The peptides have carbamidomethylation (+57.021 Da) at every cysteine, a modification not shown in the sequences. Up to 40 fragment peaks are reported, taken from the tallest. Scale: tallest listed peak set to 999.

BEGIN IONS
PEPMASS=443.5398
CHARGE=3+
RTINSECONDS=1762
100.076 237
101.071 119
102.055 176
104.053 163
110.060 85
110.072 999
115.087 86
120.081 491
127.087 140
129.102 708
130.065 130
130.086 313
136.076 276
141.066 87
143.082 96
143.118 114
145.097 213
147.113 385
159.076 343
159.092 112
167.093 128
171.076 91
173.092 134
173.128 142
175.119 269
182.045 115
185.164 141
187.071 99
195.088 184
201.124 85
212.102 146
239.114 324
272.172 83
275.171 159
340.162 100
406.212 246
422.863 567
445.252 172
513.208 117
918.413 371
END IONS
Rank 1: ATTHPNWDMGAK [fairly high, 90%]
Mods: none
Calculated mass: 1327.5979 Da
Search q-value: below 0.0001
Source protein: 1-deoxy-D-xylulose 5-phosphate reductoisomerase, apicoplastic (PANT1444_LOCUS19173, A0A7S0I114)
Protein positions: 405-416
Order not shown by the fragments: A1-T2, T3-H4, P5-D8, G10-A11
Assignments: 104.053: immonium M; 110.072: immonium H; 129.102: y1-H2O; 130.086: y1-NH3; 145.097: a2; 147.113: y1; 159.092: immonium W; 173.092: b2; 201.124: y2-NH3; 275.171: y3; 340.162: internal TTH; 406.212: y4; 513.208: internal PNWD; 918.413: y8

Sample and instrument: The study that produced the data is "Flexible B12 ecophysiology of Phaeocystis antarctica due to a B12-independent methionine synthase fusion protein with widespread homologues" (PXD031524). The sample analysed here came from Phaeocystis antarctica. Protein cleavage by trypsin. Spectrometer: Q Exactive.